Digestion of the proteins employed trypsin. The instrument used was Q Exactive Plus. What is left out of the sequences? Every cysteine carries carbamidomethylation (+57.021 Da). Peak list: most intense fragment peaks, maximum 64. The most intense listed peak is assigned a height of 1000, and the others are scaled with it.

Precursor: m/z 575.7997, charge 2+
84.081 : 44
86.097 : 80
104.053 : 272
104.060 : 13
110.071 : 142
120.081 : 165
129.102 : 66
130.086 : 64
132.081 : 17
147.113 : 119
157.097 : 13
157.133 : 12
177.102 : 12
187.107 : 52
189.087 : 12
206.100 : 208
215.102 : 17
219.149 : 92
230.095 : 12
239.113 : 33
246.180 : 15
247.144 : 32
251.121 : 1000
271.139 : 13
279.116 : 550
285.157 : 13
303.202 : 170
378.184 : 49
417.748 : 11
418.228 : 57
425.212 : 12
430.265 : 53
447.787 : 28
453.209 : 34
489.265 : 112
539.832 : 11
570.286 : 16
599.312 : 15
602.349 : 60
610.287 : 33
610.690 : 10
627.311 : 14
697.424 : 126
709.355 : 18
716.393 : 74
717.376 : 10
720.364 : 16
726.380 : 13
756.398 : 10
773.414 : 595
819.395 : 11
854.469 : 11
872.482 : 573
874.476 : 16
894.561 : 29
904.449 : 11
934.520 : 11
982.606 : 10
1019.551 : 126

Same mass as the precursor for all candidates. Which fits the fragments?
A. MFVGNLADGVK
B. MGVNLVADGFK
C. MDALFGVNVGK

Option A.

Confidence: 99%
What each peak is: {"immonium K-NH3": 84.08, "immonium L/I": 86.10, "immonium M": 104.05, "immonium F": 120.08, "y1-H2O": 129.10, "y1-NH3": 130.09, "y1": 147.11, "int(VG)": 157.10, "int(FV-CO)": 219.15, "y2": 246.18, "int(FV)": 247.14, "a2": 251.12, "int(VGN)": 271.14, "b2": 279.12, "int(GNL)": 285.16, "y3": 303.20, "b3": 378.18, "y4": 418.23, "y5": 489.27, "y6": 602.35, "y7": 716.39, "y8": 773.41, "y9-H2O": 854.47, "y9": 872.48, "y10": 1019.55}